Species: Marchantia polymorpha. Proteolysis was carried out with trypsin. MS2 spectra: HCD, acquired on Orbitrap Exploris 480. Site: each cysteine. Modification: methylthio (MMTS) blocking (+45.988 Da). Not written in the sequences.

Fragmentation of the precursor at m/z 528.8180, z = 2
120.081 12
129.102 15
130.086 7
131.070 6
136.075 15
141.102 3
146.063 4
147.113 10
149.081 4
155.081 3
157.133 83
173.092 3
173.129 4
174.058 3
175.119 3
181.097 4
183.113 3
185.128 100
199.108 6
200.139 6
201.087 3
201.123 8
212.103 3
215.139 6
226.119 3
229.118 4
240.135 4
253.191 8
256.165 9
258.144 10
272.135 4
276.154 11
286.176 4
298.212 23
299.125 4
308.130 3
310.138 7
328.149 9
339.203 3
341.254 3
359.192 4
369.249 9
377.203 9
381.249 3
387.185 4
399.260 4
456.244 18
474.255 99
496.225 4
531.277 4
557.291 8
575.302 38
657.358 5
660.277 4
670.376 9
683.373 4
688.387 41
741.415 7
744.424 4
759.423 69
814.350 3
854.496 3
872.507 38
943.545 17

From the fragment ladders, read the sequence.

Precursor at m/z 528.8180 and 2+, hence neutral mass 1055.621 Da.

y series (read from the C-terminus; start 19.018, water plus a proton):
y1 147.113: +128.095 = K
y2 276.154: +129.041 = E
y3 377.203: +101.049 = T
y4 474.255: +97.052 = P
y5 575.302: +101.047 = T
y6 688.387: +113.085 = L/I
y7 759.423: +71.036 = A
y8 872.507: +113.084 = L/I
y9 943.545: +71.038 = A
Final y -> MH+: 113.08 = L/I

For the b series, read from the N-terminus and start from a proton (1.007):
b2 185.128: +184.121 = possibly A + L/I
b3 298.212: +113.084 = L/I
b4 369.249: +71.037 = A

Record: peptide LALALTPTEK, matched; mass 1055.623 Da, calculated. Note that the steps do not separate L from I.

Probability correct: 0.99
Labelled peaks:
- b2, 185.128
- y4, 474.255
- a2, 157.133
- y7, 759.423
- y6, 688.387
- y5, 575.302
- y8, 872.507
- b3, 298.212
- y4-18, 456.244
- y9, 943.545
- y1-18, 129.102
- y2, 276.154
- y1, 147.113
- y2-18, 258.144
- y6-18, 670.376
- internal PTE, 328.149
- internal ALA, 256.165
- b4, 369.249
- y3, 377.203
- y5-18, 557.291
- y7-18, 741.415
- internal PTE-18, 310.138
- y1-17, 130.086
- internal LT, 215.139
- internal TP, 199.108
- internal ALT, 286.176
- y3-18, 359.192
- internal TP-18, 181.097
- internal LALT, 399.260
- y8-18, 854.496
- a4, 341.254